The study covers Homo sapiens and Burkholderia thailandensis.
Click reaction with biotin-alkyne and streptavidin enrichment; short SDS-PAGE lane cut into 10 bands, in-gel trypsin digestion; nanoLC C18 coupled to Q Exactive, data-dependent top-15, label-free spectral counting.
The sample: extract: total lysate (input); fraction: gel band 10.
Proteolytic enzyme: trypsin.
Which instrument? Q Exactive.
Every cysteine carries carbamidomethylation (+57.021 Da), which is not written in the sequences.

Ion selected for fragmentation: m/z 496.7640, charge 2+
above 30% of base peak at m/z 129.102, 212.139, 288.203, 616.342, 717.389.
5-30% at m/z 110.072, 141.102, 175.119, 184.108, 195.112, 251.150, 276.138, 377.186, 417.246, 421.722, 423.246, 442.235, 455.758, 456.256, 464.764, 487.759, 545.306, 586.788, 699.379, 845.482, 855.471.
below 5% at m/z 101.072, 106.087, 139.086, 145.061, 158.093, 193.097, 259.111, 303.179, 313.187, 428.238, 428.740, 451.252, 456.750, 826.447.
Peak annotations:
imm. Q 101.072
y1-NH3+ 158.093
y1+ 175.119
b2-CH4SO+ 212.139
b2-NH3+ 259.111
b2+ 276.138
y2+ 288.203
b3-CH4SO+ 313.187
b3+ 377.186
y3+ 417.246
y7++ 423.246
precursor-CH4SO++ 464.764
precursor-H2O++ 487.759
y4+ 545.306
y5+ 616.342
y6-H2O+ 699.379
y6+ 717.389
y7+ 845.482
Leading candidate: M(ox)KTAQELR
P(correct): 0.99
PTMs: oxidation on M1
Chemical formula: C40H73N13O14S
Monoisotopic mass: 991.5121 Da
Precursor error: +1.4 ppm
Share of listed intensity explained: 68%
Bond coverage: 7 of 7
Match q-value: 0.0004
Protein's organism: Burkholderia thailandensis
Measured neutral mass: 991.513 Da
Residues whose order the peaks leave open: none